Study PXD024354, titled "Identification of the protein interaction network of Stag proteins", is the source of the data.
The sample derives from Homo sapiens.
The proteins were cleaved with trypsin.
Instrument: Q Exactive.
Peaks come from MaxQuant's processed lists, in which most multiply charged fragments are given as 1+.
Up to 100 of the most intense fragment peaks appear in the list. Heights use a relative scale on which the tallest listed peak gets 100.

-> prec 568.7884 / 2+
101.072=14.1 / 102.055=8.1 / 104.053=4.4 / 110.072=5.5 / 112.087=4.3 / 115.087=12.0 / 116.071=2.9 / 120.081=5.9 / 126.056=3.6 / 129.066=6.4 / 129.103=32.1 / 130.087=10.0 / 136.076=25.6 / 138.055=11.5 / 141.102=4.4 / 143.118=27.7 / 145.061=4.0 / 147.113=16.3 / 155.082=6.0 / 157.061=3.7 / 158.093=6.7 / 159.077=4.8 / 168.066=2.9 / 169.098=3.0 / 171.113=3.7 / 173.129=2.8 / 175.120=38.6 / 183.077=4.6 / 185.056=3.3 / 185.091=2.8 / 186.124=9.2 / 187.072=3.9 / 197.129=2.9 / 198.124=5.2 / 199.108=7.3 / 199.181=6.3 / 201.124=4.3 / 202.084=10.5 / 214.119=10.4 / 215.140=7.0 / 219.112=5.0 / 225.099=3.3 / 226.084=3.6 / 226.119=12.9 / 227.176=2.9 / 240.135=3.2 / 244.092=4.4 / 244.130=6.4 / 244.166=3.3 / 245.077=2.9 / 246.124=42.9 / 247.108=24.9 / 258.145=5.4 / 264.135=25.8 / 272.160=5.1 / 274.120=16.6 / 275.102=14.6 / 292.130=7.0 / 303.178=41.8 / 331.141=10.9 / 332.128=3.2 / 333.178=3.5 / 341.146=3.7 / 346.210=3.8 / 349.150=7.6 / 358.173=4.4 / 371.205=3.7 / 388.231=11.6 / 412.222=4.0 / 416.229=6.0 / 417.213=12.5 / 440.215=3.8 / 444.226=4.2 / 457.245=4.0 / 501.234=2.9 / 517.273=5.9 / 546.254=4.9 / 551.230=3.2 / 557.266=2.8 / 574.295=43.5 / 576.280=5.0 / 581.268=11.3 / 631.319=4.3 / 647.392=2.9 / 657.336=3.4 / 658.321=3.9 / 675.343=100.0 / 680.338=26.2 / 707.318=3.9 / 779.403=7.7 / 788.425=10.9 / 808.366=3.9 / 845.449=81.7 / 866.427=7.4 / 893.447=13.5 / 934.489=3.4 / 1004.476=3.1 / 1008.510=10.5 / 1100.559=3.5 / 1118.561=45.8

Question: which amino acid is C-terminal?
Arginine, i.e. R.

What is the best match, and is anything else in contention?
QYGITGENVR
Est. probability: 0.99

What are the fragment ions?
675.343	y6
845.449	y8
574.295	y5
175.120	y1
143.118	GI-CO internal
264.135	a2
136.076	imm. Y
274.120	b2-H2O
275.102	b2-NH3
101.072	a1
388.231	y3
331.141	b3-H2O
788.425	y7
1008.510	y9
214.119	NV internal
186.124	NV-CO internal
102.055	imm. E
349.150	b3
215.140	IT internal
292.130	b2
158.093	y1-NH3
517.273	y4
272.160	GIT internal
546.254	b5-NH3
159.077	TG internal
244.092	EN internal
112.087	imm. R-NH3
444.226	b4-H2O
658.321	y6-NH3
187.072	GE internal
371.205	y3-NH3
171.113	GI internal
226.084	EN-H2O internal
657.336	y6-H2O
332.128	b3-NH3
197.129	IT-H2O internal
557.266	y5-NH3

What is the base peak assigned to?
For m/z 675.343, the assignment is y6: the last 6 residues (TGENVR), charge 1+.

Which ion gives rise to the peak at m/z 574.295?
The identity of the m/z 574.295 peak is y5: the last 5 residues (GENVR), charge 1+.